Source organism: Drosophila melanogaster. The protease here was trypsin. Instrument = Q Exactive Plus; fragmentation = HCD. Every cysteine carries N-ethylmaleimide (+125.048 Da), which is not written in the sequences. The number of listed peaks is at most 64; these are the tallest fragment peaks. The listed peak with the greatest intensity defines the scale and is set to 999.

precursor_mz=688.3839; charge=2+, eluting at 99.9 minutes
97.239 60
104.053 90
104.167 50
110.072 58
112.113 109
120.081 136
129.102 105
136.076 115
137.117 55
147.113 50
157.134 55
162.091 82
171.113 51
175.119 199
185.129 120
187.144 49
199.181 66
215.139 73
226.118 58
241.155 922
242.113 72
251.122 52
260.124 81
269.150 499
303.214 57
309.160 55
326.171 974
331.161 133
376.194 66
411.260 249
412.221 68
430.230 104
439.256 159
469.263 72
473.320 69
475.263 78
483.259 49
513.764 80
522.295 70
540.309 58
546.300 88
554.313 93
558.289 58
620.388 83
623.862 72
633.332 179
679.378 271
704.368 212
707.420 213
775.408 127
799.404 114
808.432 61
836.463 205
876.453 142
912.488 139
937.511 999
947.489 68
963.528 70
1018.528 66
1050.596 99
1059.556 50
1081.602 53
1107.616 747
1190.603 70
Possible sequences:
1) [+26.0157]-ELGITESFAVKR | 0.80
Precursor neutral mass: 1374.753 Da
Matched peaks: 120.081 -> F immonium, 171.113 -> internal-LG, 175.119 -> y1, 187.144 -> internal-IT-28, 215.139 -> internal-IT, 241.155 -> a2, 269.150 -> b2, 303.214 -> y2, 326.171 -> b3, 411.260 -> a4, 439.256 -> b4, 469.263 -> y8(2+), 473.320 -> y4, 522.295 -> b5-18, 540.309 -> b5, 554.313 -> y10(2+), 620.388 -> y5, 679.378 -> p-18(2+), 707.420 -> y6, 836.463 -> y7, 937.511 -> y8, 1050.596 -> y9, 1107.616 -> y10